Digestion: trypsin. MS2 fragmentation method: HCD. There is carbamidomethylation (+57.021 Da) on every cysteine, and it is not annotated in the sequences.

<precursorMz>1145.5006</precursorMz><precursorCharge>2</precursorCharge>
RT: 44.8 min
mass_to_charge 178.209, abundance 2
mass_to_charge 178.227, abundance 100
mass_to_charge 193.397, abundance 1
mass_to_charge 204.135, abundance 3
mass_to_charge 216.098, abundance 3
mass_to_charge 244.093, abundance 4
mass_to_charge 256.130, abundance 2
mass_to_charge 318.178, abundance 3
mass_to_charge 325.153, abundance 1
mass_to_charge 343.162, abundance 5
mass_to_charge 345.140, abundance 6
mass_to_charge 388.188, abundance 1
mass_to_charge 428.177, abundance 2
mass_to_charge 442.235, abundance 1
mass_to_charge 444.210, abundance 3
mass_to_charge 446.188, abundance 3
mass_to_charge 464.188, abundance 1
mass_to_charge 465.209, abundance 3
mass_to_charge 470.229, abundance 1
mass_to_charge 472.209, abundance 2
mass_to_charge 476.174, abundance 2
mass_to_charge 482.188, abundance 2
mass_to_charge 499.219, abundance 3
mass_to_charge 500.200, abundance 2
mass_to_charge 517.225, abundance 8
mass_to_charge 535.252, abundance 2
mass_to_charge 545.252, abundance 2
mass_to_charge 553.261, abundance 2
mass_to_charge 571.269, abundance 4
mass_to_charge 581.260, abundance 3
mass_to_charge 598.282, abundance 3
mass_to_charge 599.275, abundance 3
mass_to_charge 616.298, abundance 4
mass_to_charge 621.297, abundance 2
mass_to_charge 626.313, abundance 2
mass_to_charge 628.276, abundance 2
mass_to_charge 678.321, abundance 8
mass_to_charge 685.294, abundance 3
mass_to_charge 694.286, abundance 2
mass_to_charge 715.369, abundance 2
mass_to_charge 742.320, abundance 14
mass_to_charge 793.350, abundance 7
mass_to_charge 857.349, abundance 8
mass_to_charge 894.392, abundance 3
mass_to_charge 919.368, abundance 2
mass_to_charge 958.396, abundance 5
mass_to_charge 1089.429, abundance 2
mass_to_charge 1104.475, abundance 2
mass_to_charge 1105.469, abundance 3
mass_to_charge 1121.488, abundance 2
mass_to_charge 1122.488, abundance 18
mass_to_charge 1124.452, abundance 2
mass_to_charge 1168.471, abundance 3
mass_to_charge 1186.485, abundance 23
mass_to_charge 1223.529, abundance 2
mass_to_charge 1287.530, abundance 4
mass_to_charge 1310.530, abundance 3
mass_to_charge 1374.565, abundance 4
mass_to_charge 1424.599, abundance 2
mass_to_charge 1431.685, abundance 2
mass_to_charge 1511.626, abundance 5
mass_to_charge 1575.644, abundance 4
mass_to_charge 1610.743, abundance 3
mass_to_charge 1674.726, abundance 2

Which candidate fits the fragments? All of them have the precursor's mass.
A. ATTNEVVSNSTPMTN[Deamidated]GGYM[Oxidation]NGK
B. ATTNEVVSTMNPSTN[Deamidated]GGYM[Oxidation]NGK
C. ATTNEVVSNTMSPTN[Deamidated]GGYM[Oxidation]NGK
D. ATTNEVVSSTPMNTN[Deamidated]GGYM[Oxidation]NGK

ATTNEVVSNSTPMTN[Deamidated]GGYM[Oxidation]NGK, listed as A.

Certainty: 99%
Assignments: 204.135: y2+; 256.130: b3-H2O+; 318.178: y3+; 325.153: int(NEV-H2O); 343.162: int(NEV); 345.140: int(TNE); 388.188: b4+; 444.210: int(TNEV); 446.188: int(TTNE); 465.209: y4+; 499.219: b5-H2O+; 500.200: b5-NH3+; 517.225: b5+; 598.282: b6-H2O+; 599.275: b6-NH3+; 616.298: b6+; 621.297: y6-CH4SO+; 628.276: y5+; 678.321: y7-CH4SO+; 685.294: y6+; 715.369: b7+; 742.320: y7+; 793.350: y8-CH4SO+; 857.349: y8+; 894.392: y9-CH4SO+; 958.396: y9+; 1089.429: y10+; 1122.488: y11-CH4SO+; 1168.471: y11-H2O+; 1186.485: y11+; 1223.529: y12-CH4SO+; 1287.530: y12+; 1374.565: y13+; 1575.644: y15+; 1674.726: y16+